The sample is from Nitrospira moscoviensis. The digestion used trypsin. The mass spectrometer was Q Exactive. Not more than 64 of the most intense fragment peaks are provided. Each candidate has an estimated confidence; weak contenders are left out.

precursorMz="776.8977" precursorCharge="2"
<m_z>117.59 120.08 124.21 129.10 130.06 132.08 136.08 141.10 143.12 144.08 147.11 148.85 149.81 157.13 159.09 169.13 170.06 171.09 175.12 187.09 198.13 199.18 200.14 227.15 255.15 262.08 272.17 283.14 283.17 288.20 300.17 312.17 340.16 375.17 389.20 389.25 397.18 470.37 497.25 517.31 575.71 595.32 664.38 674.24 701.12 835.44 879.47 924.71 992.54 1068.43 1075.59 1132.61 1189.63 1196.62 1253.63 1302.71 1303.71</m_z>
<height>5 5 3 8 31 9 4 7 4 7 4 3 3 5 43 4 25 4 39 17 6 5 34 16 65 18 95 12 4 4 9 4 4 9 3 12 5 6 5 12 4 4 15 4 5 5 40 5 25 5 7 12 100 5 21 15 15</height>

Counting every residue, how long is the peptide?
The peptide is 13 residues long.

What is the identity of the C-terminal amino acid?
It is arginine (R).

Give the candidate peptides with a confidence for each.
WLGGM[Oxidation]LTNFQTIR
Certainty: confident

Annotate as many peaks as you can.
{"1189.63": "y11-CH4SO", "272.17": "a2", "159.09": "W immonium", "879.47": "y7", "175.12": "y1", "992.54": "y8", "1253.63": "y11", "262.08": "internal-GGM[Oxidation]", "664.38": "y5", "1303.71": "y12-CH4SO isotope", "1302.71": "y12-CH4SO", "1132.61": "y10-CH4SO", "389.25": "y3", "517.31": "y4", "300.17": "b2", "375.17": "internal-LGGM[Oxidation]", "1075.59": "y9-CH4SO", "120.08": "F immonium", "1196.62": "y10", "497.25": "b5-CH4SO", "288.20": "y2"}

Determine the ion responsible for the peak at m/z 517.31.
m/z: 517.31 | Ion: y4 | Description: the last 4 residues (QTIR), charge 1+